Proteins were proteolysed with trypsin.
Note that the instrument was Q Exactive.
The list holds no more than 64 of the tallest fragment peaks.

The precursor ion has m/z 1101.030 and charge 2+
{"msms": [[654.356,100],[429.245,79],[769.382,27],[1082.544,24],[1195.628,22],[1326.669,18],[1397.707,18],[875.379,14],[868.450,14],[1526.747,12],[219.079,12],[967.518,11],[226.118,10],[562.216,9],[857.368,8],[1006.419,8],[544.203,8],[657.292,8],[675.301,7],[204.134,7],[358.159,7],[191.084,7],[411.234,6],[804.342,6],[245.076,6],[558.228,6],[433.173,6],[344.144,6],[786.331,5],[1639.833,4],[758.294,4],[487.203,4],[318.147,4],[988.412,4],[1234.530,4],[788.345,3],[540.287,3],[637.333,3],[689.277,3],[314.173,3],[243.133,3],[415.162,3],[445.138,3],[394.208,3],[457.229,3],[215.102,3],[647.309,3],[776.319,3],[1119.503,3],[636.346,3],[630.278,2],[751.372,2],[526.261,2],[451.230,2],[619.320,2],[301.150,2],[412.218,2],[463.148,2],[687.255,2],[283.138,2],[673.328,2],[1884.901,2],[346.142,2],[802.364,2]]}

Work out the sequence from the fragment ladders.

Precursor neutral mass is 2200.045 Da (m/z 1101.030, charge state 2+).

y ions in order from the C-terminus, measured from water plus a proton (19.018):
y2 204.134: +185.116 = a gap (could be G + K, in either order)
y4 429.245: +225.111 = a gap (could be P + Q, in either order)
y6 654.356: +225.111 = a gap (could be P + Q, in either order)
y7 769.382: +115.026 = D
y8 868.450: +99.068 = V
y9 967.518: +99.068 = V
y10 1082.544: +115.026 = D
y11 1195.628: +113.084 = L/I
y12 1326.669: +131.041 = M
y13 1397.707: +71.038 = A
y14 1526.747: +129.040 = E
y15 1639.833: +113.086 = L/I
The last y ion falls 561.22 short of MH+, which corresponds to an open gap

Reading from the N-terminal end, the b series starts at a proton (1.007):
b2 219.079: +218.072 = a gap (could be A + M(+15.99), or M + S, in either order)
b3 318.147: +99.068 = V
b4 433.173: +115.026 = D
b5 562.216: +129.043 = E
b6 675.301: +113.085 = L/I
b7 804.342: +129.041 = E
b8 875.379: +71.037 = A
b9 1006.419: +131.040 = M
b10 1119.503: +113.084 = L/I
b11 1234.530: +115.027 = D

That gives [gap 218.072]VDELEAMLDVVD[gap 225.111][gap 225.111][gap 185.116]; these steps do not settle the rest. Leu and Ile weigh the same, so both are written L.

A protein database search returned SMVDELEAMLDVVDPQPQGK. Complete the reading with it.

218.072 = SM (calculated 218.073)
225.111 = PQ (calculated 225.111)
225.111 = PQ (calculated 225.111)
185.116 = GK (calculated 185.116)
The whole peptide comes to 2200.039 Da, against 2200.045 measured.

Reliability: very strong, 99%
Peak identities: a2 191.084; y2 204.134; internal-VD 215.102; b2 219.079; internal-PQ 226.118; internal-EL 243.133; internal-DE 245.076; internal-PQG 283.138; b3 318.147; internal-VDE 344.144; internal-MVD 346.142; internal-DEL 358.159; y4-H2O 411.234; y4-NH3 412.218; b4-H2O 415.162; y4 429.245; b4 433.173; internal-PQPQ 451.230; internal-VDEL 457.229; internal-DELE 487.203; b5-H2O 544.203; b5 562.216; y6-NH3 637.333; a6 647.309; y6 654.356; b6-H2O 657.292; b6 675.301; y7-H2O 751.372; y7 769.382; b7-H2O 786.331; b7 804.342; b8-H2O 857.368; y8 868.450; b8 875.379; y9 967.518; b9-H2O 988.412; b9 1006.419; y10 1082.544; b10 1119.503; y11 1195.628; b11 1234.530; y12 1326.669; y13 1397.707; y14 1526.747; y15 1639.833